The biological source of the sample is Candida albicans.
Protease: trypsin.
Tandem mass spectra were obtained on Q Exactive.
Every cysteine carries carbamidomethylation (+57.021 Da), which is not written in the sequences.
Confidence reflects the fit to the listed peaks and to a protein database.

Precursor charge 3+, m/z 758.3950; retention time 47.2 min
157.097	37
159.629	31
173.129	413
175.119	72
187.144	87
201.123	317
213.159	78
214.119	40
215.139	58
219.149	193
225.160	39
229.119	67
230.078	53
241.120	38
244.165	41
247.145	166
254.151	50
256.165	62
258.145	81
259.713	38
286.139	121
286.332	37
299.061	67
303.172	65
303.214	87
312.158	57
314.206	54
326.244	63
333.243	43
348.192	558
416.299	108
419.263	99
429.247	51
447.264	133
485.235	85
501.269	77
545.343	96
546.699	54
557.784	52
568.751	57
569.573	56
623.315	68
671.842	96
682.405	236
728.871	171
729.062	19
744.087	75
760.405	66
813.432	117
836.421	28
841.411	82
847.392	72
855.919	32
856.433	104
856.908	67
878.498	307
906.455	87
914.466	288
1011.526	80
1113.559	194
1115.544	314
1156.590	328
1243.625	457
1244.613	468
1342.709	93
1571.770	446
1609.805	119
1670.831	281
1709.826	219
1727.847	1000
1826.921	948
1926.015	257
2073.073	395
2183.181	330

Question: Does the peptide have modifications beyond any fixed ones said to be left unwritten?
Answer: No, none to report.

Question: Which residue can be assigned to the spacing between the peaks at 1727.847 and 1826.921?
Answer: The gap equals 99.074 and corresponds to valine (V), which has a residue mass of 99.068.

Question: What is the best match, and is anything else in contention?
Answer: SIFVVGVDNVSSQQMHEIRK (0.99)

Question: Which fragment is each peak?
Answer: 1727.847 (y15), 1826.921 (y16), 348.192 (b3), 1243.625 (y10), 1571.770 (y13), 173.129 (a2), 2073.073 (y18), 1156.590 (y9), 201.123 (b2), 914.466 (b9-NH3), 1670.831 (y14), 1926.015 (y17), 682.405 (y5), 1709.826 (y15-H2O), 219.149 (int. FV-CO), 728.871 (y12++), 247.145 (int. FV), 447.264 (b4), 813.432 (y6), 416.299 (y3), 419.263 (a4), 545.343 (y4), 671.842 (y11++), 1342.709 (y11), 303.214 (y2), 256.165 (int. VVG), 230.078 (int. DN), 429.247 (b4-H2O), 214.119 (int. NV), 157.097 (int. VG), 855.919 (b16-H2O++)